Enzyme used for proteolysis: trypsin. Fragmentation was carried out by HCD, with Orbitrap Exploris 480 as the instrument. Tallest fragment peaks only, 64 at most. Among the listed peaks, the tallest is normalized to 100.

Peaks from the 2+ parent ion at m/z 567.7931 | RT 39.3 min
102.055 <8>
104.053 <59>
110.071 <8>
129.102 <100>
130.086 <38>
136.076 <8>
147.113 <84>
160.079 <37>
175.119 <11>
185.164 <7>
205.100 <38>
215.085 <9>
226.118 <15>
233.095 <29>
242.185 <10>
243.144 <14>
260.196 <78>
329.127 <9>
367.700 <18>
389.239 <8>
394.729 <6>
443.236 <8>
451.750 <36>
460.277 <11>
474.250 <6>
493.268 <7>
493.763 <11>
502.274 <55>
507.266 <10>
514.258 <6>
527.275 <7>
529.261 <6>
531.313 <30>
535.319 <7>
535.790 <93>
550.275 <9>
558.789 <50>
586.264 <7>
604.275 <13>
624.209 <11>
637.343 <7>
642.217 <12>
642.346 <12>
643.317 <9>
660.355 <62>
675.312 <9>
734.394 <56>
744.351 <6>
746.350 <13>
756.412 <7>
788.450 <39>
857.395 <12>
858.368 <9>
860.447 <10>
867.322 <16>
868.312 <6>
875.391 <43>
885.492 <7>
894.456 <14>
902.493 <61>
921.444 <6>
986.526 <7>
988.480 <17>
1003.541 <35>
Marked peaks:
147.113,y1+
260.196,y2+
389.239,y3+
460.277,y4+
531.313,y5+
660.355,y6+
788.450,y7+
394.729,y7++
902.493,y8+
451.750,y8++
1003.541,y9+
502.274,y9++
233.095,b2+
604.275,b5+
675.312,b6+
746.350,b7+
875.391,b8+
988.480,b9+
129.102,y1-H2O+
130.086,y1-NH3+
242.185,y2-H2O+
642.346,y6-H2O+
443.236,y8-NH3++
493.268,y9-H2O++
493.763,y9-NH3++
215.085,b2-H2O+
329.127,b3-H2O+
586.264,b5-H2O+
858.368,b8-NH3+
205.100,a2+
558.789,precursor-H2O++
243.144,internal-NK
102.055,imm(E)
104.053,imm(M)
Match: MTNKEAAELK, probability 0.99
Modified residues: none | Molecular formula: C47H83N13O17S | Mass error: -3.0 ppm | Bonds covered: 9 of 9 | Neutral mass: 1133.572 Da | Order taken from the database: none